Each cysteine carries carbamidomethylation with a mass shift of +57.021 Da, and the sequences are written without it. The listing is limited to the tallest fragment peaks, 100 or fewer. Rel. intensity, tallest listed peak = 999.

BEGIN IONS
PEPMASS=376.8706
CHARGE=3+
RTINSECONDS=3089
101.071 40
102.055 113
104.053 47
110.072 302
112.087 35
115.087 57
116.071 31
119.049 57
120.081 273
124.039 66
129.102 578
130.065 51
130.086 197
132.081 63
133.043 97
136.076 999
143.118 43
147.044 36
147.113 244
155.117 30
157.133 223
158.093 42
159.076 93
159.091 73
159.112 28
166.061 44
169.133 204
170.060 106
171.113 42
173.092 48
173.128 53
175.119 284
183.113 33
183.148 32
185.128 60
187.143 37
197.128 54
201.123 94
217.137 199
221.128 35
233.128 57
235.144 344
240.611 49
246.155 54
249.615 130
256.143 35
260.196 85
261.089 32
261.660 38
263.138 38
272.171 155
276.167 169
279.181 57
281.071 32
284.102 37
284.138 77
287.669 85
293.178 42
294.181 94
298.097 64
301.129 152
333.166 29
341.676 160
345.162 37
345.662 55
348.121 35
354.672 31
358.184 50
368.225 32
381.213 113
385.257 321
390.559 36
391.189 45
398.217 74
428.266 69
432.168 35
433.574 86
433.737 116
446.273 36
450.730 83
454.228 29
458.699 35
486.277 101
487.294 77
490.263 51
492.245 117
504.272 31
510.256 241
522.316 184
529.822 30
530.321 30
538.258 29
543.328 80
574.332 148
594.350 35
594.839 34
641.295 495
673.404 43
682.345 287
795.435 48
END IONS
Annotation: 110.072 -> Imm-H, 112.087 -> Imm-R-NH3, 133.043 -> Imm-C(cam), 136.076 -> Imm-Y, 158.093 -> y1-NH3, 175.119 -> y1, 235.144 -> a2, 261.660 -> y4++, 263.138 -> b2, 333.166 -> y5-NH3++, 341.676 -> y5++, 368.225 -> y3-NH3, 385.257 -> y3, 398.217 -> y6++, 433.737 -> y7++, 522.316 -> y4, 682.345 -> y5, 795.435 -> y6
Likeliest peptide: YVAICHPLR
Estimated confidence: tentative
Alternative assignments: YVAICHPIR, tentative
Precursor neutral mass: 1127.590 Da

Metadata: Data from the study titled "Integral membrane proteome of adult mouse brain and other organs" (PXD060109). Sample organism: Mus musculus. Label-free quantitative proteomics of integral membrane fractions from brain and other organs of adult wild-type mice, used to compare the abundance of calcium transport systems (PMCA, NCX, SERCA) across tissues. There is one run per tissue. The sample: genotype: wild type; material: forebrain; extract: integral membrane fraction (carbonate-extracted); time: adult. Cleavage enzyme: trypsin.